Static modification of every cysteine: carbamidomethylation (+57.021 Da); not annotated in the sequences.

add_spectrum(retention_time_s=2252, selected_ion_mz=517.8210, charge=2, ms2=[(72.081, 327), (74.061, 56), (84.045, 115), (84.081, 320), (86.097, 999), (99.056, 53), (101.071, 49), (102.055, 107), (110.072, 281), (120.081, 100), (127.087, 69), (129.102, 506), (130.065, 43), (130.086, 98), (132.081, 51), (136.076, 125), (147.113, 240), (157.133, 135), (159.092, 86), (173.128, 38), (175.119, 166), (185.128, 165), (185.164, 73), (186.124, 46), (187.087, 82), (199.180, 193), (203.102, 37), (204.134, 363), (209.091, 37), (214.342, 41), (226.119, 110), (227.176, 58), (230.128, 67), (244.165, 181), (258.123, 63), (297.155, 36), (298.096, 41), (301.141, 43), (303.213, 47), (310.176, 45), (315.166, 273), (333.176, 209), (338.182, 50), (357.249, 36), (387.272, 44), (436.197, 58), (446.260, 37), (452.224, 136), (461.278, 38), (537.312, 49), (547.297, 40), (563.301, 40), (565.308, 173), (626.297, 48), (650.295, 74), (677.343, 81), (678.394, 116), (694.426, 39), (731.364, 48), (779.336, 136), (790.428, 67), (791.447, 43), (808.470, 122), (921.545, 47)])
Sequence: ILNSHLLPK
Assignment confidence: weak
Could also be: IINSHLLPK - weak
The I/L forms fit the peaks equally well.
Neutral mass: 1033.627 Da
Fragment annotation (first sequence): imm(K-NH3) 84.081; imm(L/I) 86.097; imm(H) 110.072; y1-H2O 129.102; y1-NH3 130.086; y1 147.113; a2 199.180; b2 227.176; y2 244.165; internal LNS-H2O 297.155; internal LNS 315.166; internal SHL 338.182; y3 357.249; internal LNSH 452.224; y8²⁺ 461.278; a5 537.312; b5-H2O 547.297; b5 565.308; b6 678.394; y6 694.426; y7-NH3 791.447; y7 808.470; y8 921.545

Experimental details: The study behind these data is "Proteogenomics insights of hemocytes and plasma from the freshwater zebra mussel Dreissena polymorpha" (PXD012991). The sample analysed here came from Dreissena polymorpha. Proteins were digested with trypsin. Spectrometer: Q Exactive.